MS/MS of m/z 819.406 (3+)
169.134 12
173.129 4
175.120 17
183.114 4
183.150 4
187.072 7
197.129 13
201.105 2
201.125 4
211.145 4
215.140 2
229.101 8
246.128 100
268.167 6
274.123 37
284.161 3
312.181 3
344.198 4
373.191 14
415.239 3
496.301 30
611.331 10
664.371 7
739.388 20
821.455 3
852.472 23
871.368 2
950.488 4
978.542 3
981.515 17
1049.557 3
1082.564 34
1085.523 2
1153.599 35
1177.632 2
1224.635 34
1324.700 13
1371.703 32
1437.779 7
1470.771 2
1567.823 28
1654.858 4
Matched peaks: PV-CO internal (169.134), y1 (175.120), GE internal (187.072), PV internal (197.129), a2 (246.128), b2 (274.123), SPV internal (284.161), y2 (312.181), PVF internal (344.198), b3 (373.191), PVFA internal (415.239), y4 (496.301), y5 (611.331), y6 (739.388), y7 (852.472), y8 (981.515), y9 (1082.564), b10 (1085.523), y10 (1153.599), y11 (1224.635), y12 (1371.703), y13 (1470.771), y14 (1567.823), y15 (1654.858)
First choice: C[Carbamidomethyl]LVGEGWSPVFAATEIQDALHR - 99%
Modified residues: carbamidomethylation on C1; Chemical formula: C109H166N30O33S; Bonds covered: 16 of 21; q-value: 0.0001; Measured neutral mass: 2455.196 Da; Stretches of unproven order: C1-L2, G4-W7, A19-L20

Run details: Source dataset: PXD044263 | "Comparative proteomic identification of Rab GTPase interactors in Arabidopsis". Sample: Arabidopsis thaliana. Conditions of this sample: strain: Col-0; material: roots; treatment: naphthyl acetic acid; dose: 5 µM; time: 3 days after treatment (17 days growth); medium: 0.3x Murashige and Skoog, 1% sucrose, liquid; extract: anti-GFP co-immunoprecipitation of crosslinked microsomes. Enzyme used for proteolysis: trypsin. Source instrument: Q Exactive.